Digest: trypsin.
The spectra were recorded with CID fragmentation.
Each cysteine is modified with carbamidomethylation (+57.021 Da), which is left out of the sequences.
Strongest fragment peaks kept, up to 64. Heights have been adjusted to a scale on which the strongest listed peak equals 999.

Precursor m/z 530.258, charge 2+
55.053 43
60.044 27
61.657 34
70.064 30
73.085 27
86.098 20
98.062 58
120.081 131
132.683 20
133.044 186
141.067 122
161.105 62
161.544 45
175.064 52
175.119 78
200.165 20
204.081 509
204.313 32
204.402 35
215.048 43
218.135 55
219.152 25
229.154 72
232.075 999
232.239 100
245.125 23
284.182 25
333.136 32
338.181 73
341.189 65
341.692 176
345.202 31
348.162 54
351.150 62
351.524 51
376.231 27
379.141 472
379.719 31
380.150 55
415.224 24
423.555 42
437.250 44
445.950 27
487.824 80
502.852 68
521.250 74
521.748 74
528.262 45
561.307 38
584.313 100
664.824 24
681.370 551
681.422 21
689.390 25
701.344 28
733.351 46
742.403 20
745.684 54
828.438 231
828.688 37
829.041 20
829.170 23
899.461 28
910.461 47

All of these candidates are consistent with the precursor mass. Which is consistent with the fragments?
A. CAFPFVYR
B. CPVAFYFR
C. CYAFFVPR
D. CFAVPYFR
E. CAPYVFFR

CAFPFVYR (A). Tally of matched b and y ions: 9 for A, 2 for B, 2 for C, 5 for D and 4 for E.

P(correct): 99%
Fragment matches:
| m/z | ion |
|---|---|
| 70.064 | P immonium |
| 120.081 | F immonium |
| 133.044 | a1 |
| 175.119 | y1 |
| 204.081 | a2 |
| 232.075 | b2 |
| 338.181 | y2 |
| 341.189 | y5²⁺ |
| 351.150 | a3 |
| 379.141 | b3 |
| 437.250 | y3 |
| 521.250 | precursor-H2O²⁺ |
| 521.748 | precursor-NH3²⁺ |
| 584.313 | y4 |
| 681.370 | y5 |
| 828.438 | y6 |